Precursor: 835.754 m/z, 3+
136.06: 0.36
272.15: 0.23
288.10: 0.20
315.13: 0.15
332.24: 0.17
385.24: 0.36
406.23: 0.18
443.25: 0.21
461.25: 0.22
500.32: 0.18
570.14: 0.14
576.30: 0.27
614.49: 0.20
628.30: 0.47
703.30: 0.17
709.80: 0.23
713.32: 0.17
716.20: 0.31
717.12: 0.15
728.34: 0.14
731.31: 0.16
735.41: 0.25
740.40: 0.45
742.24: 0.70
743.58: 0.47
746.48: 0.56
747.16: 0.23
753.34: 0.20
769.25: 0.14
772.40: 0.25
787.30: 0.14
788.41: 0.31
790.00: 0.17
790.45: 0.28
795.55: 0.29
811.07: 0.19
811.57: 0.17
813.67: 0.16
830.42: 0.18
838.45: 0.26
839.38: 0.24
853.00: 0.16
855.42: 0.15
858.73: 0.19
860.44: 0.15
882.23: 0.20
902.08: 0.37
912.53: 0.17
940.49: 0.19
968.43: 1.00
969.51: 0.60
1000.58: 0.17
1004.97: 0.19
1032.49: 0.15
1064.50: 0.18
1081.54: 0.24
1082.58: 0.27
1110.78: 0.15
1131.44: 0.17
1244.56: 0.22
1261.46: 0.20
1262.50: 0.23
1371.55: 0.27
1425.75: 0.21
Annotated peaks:
imm. Y 136.06
y3-NH3+ 315.13
y3+ 332.24
y4-H2O+ 443.25
y4+ 461.25
y5+ 576.30
y13++ 713.32
b6+ 740.40
y20+++ 746.48
y14++ 769.25
b21+++ 787.30
y7+ 788.41
y17++ or a8+ 940.49
b8+ 968.43
b8+ iso1 969.51
b9-NH3+ 1064.50
b9+ 1081.54
b10+ or y12-NH3+ 1244.56
y12+ 1261.46
Possible peptides: {"LRQDLNVEIYDDGGELVDEGKK": "high"}
Mods: none; Chemical formula: C107H173N29O40; Monoisotopic mass: 2504.2395 Da; Matched intensity: 36%; Source protein: Peptidase-like (Tery_1974, Q113U9); Location: 926-947; Organism: Trichodesmium erythraeum

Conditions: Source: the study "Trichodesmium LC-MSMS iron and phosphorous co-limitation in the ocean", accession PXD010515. organism=Trichodesmium erythraeum IMS101. Proteolysis: trypsin. Data acquired on Orbitrap Fusion. Fragment tolerance: 0.5 m/z.